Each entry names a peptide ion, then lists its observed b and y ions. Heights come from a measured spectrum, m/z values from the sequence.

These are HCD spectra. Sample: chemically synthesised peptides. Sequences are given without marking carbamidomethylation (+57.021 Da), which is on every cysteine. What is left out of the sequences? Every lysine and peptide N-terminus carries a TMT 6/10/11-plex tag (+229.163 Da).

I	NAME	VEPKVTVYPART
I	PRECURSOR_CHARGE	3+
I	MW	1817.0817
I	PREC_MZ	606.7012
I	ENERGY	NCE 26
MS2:
- 329.239   20 "b1"
- 456.800   10 "b4++"
- 458.281   50 "b2"
- 506.334   30 "b5++"
- 556.858   30 "b6++"
- 606.392   999 "b7++"
- 680.911   110 "y10++"
- 687.924   70 "b8++"
- 745.432   30 "y11++"
- 771.968   20 "b10++"
- 807.436   10 "y7"

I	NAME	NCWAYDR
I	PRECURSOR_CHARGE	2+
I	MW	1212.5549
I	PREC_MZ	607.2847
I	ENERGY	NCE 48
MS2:
- 175.119   999 "y1"
- 290.146   70 "y2"
- 344.213   320 "b1"
- 453.209   50 "y3"
- 504.244   440 "b2"
- 524.246   90 "y4"
- 690.323   140 "b3"
- 710.326   30 "y5"
- 761.360   60 "b4"
- 870.356   30 "y6"

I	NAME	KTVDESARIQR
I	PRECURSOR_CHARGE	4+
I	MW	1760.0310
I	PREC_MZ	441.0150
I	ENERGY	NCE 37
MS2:
- 175.119   320 "y1"
- 294.218   60 "b1++"
- 303.178   150 "y2"
- 322.204   20 "y5++"
- 344.742   140 "b2++"
- 365.720   300 "y6++"
- 394.276   120 "b3++"
- 416.262   210 "y3"
- 430.241   609 "y7++"
- 449.266   170 "b8+++"
- 451.789   999 "b4++"
- 487.754   70 "y8++"
- 516.310   390 "b5++"
- 529.647   150 "b10+++"
- 537.289   40 "y9++"
- 559.827   180 "b6++"
- 587.812   140 "y10++"
- 595.345   90 "b7++"
- 730.432   30 "y6"
- 859.474   30 "y7"
- 974.501   20 "y8"

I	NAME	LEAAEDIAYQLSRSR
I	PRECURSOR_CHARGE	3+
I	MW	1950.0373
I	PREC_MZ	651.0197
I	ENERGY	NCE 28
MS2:
- 175.119   140 "y1"
- 209.630   10 "y3++"
- 262.151   60 "y2"
- 309.688   20 "y5++"
- 343.254   160 "b1"
- 373.717   30 "y6++"
- 418.252   10 "y3"
- 455.249   70 "y7++"
- 472.297   90 "b2"
- 490.767   50 "y8++"
- 505.284   40 "y4"
- 543.334   110 "b3"
- 547.309   879 "y9++"
- 604.823   120 "y10++"
- 614.371   150 "b4"
- 618.368   70 "y5"
- 669.344   10 "y11++"
- 704.863   40 "y12++"
- 740.381   150 "y13++"
- 743.414   130 "b5"
- 746.427   60 "y6"
- 804.902   200 "y14++"
- 845.454   80 "b13++"
- 858.441   999 "b6"
- 888.970   130 "b14++"
- 909.490   60 "y7"
- 971.525   110 "b7"
- 980.527   40 "y8"
- 1042.562   220 "b8"
- 1093.611   20 "y9"
- 1205.625   40 "b9"
- 1333.684   10 "b10"

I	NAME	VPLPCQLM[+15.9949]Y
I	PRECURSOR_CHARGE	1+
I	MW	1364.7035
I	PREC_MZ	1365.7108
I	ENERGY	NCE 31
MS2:
- 329.117   50 "y2"
- 329.239   859 "b1"
- 426.291   220 "b2"
- 442.201   20 "y3"
- 539.375   999 "b3"
- 570.259   40 "y4"
- 636.428   20 "b4"
- 730.290   20 "y5"
- 796.459   130 "b5"
- 827.343   889 "y6"
- 924.517   350 "b6"
- 940.427   60 "y7"
- 1037.479   200 "y8"
- 1037.602   200 "b7"
- 1184.637   50 "b8"

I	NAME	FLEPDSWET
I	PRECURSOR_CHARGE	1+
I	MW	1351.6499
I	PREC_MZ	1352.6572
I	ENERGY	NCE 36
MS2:
- 377.239   989 "b1"
- 490.323   709 "b2"
- 619.365   999 "b3"
- 716.418   40 "b4"
- 734.299   30 "y6"
- 831.445   410 "b5"
- 918.477   110 "b6"
- 1104.556   40 "b7"
- 1233.599   30 "b8"

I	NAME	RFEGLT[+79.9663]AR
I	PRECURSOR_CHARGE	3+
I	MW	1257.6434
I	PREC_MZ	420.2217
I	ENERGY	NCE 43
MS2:
- 175.119   999 "y1"
- 193.639   370 "b1++"
- 246.156   400 "y2"
- 267.173   40 "b2++"
- 331.695   360 "b3++"
- 360.206   629 "b4++"
- 386.271   70 "b1"
- 416.748   190 "b5++"
- 662.382   30 "b3"
- 719.404   90 "b4"
- 832.488   20 "b5"

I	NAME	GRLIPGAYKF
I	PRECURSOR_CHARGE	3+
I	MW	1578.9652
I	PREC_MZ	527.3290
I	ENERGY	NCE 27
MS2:
- 166.086   130 "y1"
- 222.150   160 "b2++"
- 278.692   120 "b3++"
- 335.234   370 "b4++"
- 412.271   130 "b6++"
- 447.790   200 "b7++"
- 456.263   999 "y6++"
- 523.344   549 "y2"
- 529.321   340 "b8++"
- 669.461   220 "b4"
- 686.407   360 "y3"
- 707.950   60 "b9++"
- 757.445   220 "y4"
- 814.466   330 "y5"
- 911.519   909 "y6"
- 1024.603   70 "y7"

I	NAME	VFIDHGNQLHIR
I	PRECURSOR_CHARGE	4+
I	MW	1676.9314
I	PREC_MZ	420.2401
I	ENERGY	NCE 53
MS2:
- 175.119   629 "y1"
- 213.135   70 "y3++"
- 288.203   330 "y2"
- 329.239   999 "b1"
- 421.242   50 "b5++"
- 425.262   200 "y3"
- 476.307   420 "b2"
- 538.346   50 "y4"
- 589.391   70 "b3"
- 704.418   300 "b4"
- 837.469   20 "y7"